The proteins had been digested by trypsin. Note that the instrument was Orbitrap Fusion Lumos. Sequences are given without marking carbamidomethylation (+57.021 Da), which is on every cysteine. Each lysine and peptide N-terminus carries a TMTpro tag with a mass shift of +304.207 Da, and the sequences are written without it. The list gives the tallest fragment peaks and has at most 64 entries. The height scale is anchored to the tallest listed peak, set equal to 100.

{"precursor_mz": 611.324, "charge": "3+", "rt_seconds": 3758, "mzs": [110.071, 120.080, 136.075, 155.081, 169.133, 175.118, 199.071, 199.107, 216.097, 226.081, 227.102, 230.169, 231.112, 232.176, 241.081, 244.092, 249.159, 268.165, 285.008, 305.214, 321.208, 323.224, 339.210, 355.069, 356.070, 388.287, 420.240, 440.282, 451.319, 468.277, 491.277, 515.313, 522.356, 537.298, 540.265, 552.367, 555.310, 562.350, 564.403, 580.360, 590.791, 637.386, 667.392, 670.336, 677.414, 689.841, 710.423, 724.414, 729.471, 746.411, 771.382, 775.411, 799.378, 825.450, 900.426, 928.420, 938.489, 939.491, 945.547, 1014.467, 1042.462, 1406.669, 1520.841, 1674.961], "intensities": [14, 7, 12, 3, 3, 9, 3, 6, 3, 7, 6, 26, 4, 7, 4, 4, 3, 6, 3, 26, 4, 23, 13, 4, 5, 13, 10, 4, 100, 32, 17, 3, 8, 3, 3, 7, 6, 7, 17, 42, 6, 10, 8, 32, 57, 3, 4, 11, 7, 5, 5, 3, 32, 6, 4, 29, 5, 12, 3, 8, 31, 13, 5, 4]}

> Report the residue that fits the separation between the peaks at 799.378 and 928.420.
The spacing of 129.042 matches glutamate (E), whose residue mass is 129.043.

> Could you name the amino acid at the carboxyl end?
Lysine, K.

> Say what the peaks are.
451.319: y1; 580.360: y2; 677.414: y3; 339.210: y3²⁺; 468.277: b1; 555.310: b2; 670.336: b3; 799.378: b4; 928.420: b5; 1042.462: b6; 562.350: y2-H2O; 537.298: b2-H2O; 440.282: a1; 771.382: a4; 900.426: a5; 1014.467: a6; 199.107: int PE-CO; 216.097: int EN-CO; 226.081: int EN-H2O; 227.102: int PE; 244.092: int EN; 136.075: imm. Y; 305.214: whole tag

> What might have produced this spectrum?
  YSDEENLPEK (prob. 0.99)

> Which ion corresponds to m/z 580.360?
The signal at m/z 580.360 corresponds to y2, namely the last 2 residues (EK), charge 1+.

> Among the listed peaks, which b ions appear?
b1, b2, b3, b4, b5 and b6.

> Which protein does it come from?
Allograft inflammatory factor 1-like (Aif1l, Q9EQX4), residues 39 to 48.

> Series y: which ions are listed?
y1, y2 and y3.